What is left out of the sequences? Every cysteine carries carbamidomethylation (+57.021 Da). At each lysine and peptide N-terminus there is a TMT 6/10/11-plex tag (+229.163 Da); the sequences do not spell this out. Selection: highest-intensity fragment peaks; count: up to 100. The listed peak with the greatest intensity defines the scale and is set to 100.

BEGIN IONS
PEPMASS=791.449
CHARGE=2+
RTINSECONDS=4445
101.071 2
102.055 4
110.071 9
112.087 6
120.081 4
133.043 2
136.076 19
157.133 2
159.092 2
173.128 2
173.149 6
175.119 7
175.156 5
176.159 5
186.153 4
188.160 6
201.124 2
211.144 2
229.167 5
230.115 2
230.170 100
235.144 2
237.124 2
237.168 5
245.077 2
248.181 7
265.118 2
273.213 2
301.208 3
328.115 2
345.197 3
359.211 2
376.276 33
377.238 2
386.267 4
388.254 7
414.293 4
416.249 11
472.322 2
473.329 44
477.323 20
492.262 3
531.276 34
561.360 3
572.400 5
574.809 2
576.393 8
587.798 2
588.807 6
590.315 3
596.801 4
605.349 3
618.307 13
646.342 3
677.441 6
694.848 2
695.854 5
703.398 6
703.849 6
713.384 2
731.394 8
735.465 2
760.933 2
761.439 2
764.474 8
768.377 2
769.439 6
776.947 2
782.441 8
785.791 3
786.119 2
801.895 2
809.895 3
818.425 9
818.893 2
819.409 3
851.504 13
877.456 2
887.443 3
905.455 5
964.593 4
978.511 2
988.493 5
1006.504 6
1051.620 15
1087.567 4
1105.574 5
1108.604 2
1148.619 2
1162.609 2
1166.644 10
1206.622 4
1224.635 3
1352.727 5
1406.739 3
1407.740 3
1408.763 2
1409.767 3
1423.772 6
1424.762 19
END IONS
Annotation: 376.276: y1, 477.323: y2, 576.393: y3, 677.441: y4, 764.474: y5, 851.504: y6, 964.593: y7, 1051.620: y8, 1166.644: y9, 416.249: b1, 531.276: b2, 618.307: b3, 731.394: b4, 818.425: b5, 905.455: b6, 1006.504: b7, 1105.574: b8, 1206.622: b9, 713.384: b4-H2O, 887.443: b6-H2O, 988.493: b7-H2O, 1087.567: b8-H2O, 388.254: a1, 590.315: a3, 703.398: a4, 978.511: a7, 782.441: prec-H2O 2+, 159.092: imm. W, 230.170: intact tag
Peptide: WDSLSSTVTK
Estimated confidence: 99%
Next best: none
PTMs: only the fixed ones | Calculated monoisotopic mass: 1580.8816 Da | Share of listed intensity explained: 54% | Backbone bonds with an ion: 9 of 9 | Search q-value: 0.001 | Neutral mass: 1580.883 Da

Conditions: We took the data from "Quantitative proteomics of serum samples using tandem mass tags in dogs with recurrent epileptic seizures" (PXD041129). The analysed material came from Canis lupus. Experimental condition: material: serum. Proteins were subjected to digestion with trypsin. The measurements were made on Q Exactive.